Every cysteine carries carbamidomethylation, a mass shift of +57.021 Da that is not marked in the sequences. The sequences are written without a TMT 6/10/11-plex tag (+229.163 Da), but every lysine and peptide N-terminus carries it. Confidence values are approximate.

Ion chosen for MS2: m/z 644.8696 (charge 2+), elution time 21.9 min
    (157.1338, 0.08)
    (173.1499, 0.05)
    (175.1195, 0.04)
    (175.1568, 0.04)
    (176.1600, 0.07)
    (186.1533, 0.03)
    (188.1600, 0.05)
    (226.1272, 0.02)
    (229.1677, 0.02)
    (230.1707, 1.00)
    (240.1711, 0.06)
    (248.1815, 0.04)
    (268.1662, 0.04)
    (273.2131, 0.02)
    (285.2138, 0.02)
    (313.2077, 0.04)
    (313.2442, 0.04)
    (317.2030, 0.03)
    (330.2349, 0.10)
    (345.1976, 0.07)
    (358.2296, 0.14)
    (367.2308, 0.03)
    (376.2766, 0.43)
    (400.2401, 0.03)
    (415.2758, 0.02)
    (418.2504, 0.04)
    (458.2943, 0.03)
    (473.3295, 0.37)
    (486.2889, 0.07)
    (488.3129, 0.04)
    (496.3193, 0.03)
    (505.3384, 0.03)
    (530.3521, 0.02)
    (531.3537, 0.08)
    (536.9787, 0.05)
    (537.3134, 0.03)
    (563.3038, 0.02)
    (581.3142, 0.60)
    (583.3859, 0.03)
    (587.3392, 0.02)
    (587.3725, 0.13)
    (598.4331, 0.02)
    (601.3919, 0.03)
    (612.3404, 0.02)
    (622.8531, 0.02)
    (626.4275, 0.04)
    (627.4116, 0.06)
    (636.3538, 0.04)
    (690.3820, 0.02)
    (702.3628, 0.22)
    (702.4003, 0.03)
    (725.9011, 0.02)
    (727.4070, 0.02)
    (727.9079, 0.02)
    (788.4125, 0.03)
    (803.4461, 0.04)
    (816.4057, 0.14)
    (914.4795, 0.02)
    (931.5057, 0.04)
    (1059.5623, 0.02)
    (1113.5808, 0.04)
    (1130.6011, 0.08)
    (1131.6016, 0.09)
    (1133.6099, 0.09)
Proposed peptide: QQTDNPK, 99%
Modified residues: only the fixed ones
Molecular formula: C49[13C]8H95N13[15N]2O18
Monoisotopic mass: 1287.7189 Da
Precursor mass error: +4.5 ppm
Explained intensity: 54%
Cleavages seen: 6 of 6
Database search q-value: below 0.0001
Precursor neutral mass: 1287.725 Da
Order not fixed by the main ion series: none
Fragment annotation:
    (157.1338, 0.08) [n/a]
    (173.1499, 0.05) [n/a]
    (175.1195, 0.04) [n/a]
    (175.1568, 0.04) [n/a]
    (176.1600, 0.07) [n/a]
    (186.1533, 0.03) [n/a]
    (188.1600, 0.05) [n/a]
    (226.1272, 0.02) [n/a]
    (229.1677, 0.02) [n/a]
    (230.1707, 1.00) [cleaved tag]
    (240.1711, 0.06) [n/a]
    (248.1815, 0.04) [n/a]
    (268.1662, 0.04) [n/a]
    (273.2131, 0.02) [n/a]
    (285.2138, 0.02) [n/a]
    (313.2077, 0.04) [n/a]
    (313.2442, 0.04) [n/a]
    (317.2030, 0.03) [n/a]
    (330.2349, 0.10) [a1]
    (345.1976, 0.07) [n/a]
    (358.2296, 0.14) [b1]
    (367.2308, 0.03) [n/a]
    (376.2766, 0.43) [y1]
    (400.2401, 0.03) [n/a]
    (415.2758, 0.02) [n/a]
    (418.2504, 0.04) [n/a]
    (458.2943, 0.03) [a2]
    (473.3295, 0.37) [y2]
    (486.2889, 0.07) [b2]
    (488.3129, 0.04) [n/a]
    (496.3193, 0.03) [n/a]
    (505.3384, 0.03) [n/a]
    (530.3521, 0.02) [n/a]
    (531.3537, 0.08) [n/a]
    (536.9787, 0.05) [n/a]
    (537.3134, 0.03) [n/a]
    (563.3038, 0.02) [n/a]
    (581.3142, 0.60) [n/a]
    (583.3859, 0.03) [n/a]
    (587.3392, 0.02) [b3]
    (587.3725, 0.13) [y3]
    (598.4331, 0.02) [n/a]
    (601.3919, 0.03) [n/a]
    (612.3404, 0.02) [n/a]
    (622.8531, 0.02) [n/a]
    (626.4275, 0.04) [n/a]
    (627.4116, 0.06) [n/a]
    (636.3538, 0.04) [parent-NH3(2+)]
    (690.3820, 0.02) [n/a]
    (702.3628, 0.22) [b4]
    (702.4003, 0.03) [y4]
    (725.9011, 0.02) [n/a]
    (727.4070, 0.02) [n/a]
    (727.9079, 0.02) [n/a]
    (788.4125, 0.03) [a5]
    (803.4461, 0.04) [y5]
    (816.4057, 0.14) [b5]
    (914.4795, 0.02) [y6-NH3]
    (931.5057, 0.04) [y6]
    (1059.5623, 0.02) [n/a]
    (1113.5808, 0.04) [n/a]
    (1130.6011, 0.08) [n/a]
    (1131.6016, 0.09) [n/a]
    (1133.6099, 0.09) [n/a]

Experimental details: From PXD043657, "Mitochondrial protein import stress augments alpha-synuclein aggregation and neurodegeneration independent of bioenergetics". Taxonomy: Mus musculus. Sample details: material: spinal cord, Triton X-100 insoluble fraction; extract: 0.5% Triton X-100 insoluble fraction. Proteolysis was carried out with trypsin. The measurements were made on Orbitrap Fusion Lumos.